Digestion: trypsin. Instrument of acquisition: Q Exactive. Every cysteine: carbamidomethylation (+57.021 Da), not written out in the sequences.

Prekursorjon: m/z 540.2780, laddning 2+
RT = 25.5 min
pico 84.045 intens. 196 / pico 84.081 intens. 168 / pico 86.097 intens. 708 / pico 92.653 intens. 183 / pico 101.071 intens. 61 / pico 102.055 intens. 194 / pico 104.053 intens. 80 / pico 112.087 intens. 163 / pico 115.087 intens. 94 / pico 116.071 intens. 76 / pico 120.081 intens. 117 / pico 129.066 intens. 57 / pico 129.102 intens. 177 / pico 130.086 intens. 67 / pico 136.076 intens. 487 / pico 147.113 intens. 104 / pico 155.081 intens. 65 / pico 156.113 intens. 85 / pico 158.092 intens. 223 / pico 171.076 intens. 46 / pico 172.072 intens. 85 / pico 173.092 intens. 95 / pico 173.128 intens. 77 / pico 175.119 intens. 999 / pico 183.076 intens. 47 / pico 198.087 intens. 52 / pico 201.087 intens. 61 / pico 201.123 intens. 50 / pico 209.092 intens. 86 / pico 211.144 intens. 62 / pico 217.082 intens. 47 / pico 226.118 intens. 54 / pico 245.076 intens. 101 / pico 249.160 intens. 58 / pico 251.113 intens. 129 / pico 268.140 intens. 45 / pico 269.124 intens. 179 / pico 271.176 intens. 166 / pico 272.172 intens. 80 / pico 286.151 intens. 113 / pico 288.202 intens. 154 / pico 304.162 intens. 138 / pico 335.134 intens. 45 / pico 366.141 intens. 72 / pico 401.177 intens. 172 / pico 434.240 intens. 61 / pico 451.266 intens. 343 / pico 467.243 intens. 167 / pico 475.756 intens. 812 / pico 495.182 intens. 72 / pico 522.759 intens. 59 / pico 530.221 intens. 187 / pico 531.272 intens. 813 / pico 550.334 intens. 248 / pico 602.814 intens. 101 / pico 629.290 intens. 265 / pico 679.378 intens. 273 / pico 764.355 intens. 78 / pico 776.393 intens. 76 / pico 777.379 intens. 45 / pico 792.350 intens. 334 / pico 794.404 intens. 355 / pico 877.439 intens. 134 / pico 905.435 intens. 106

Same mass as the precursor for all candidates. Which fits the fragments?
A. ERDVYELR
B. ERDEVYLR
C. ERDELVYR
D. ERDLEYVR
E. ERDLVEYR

Candidate B: ERDEVYLR.

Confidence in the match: near certain, 99%
Interpreted peaks: immonium E-H2O (84.045); immonium L/I (86.097); a1 (102.055); immonium R-NH3 (112.087); immonium Y (136.076); y1-NH3 (158.092); y1 (175.119); internal DE-CO (217.082); internal DE (245.076); b2-H2O (268.140); b2-NH3 (269.124); y2-NH3 (271.176); b2 (286.151); y2 (288.202); b3 (401.177); y3-NH3 (434.240); y3 (451.266); y7-NH3^2 (467.243); y7^2 (475.756); b4 (530.221); p-H2O^2 (531.272); y4 (550.334); b5 (629.290); y5 (679.378); a6 (764.355); y6-H2O (776.393); y6-NH3 (777.379); b6 (792.350); y6 (794.404); a7 (877.439); b7 (905.435)